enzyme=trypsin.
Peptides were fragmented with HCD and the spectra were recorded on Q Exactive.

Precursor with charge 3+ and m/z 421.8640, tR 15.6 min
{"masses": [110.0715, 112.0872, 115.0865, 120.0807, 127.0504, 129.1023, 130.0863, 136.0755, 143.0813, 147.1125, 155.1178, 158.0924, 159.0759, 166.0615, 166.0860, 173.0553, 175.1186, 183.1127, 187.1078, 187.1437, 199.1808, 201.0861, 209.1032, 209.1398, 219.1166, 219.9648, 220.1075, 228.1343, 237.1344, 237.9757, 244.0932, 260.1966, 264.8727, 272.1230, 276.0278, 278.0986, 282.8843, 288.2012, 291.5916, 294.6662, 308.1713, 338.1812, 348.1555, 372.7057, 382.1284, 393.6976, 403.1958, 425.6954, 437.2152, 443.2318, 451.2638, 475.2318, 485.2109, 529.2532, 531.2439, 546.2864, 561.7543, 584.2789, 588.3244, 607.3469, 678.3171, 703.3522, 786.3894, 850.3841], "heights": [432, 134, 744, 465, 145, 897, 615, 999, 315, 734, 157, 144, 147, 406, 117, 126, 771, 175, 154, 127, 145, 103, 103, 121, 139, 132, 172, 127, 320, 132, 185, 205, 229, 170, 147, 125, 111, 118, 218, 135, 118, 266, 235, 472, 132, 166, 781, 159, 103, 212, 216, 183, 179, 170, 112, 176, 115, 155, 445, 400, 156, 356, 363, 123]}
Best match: AAGDVM[+15.9949]DHIYR [0.99]
Matched intensity: 39%; Cleavages seen: 8 of 10; Neutral mass: 1262.570 Da; Peptide ends: one end was not made by the enzyme; Order not shown by the fragments: G3-D4
Fragment matches:
y(1)	175.1186
y(2)	338.1812
y(3)	451.2638
y(4)	588.3244
y(4)^2	294.6662
y(5)	703.3522
y(6)	850.3841
y(6)^2	425.6954
y(7)^2	475.2318
b(2)	143.0813
y(1)-NH3	158.0924
y(6)-CH4SO	786.3894
y(6)-CH4SO^2	393.6976
y(7)-CH4SO^2	443.2318
a(2)	115.0865
int AGD	244.0932
int GDV	272.1230
imm. H	110.0715
imm. R-NH3	112.0872
imm. Y	136.0755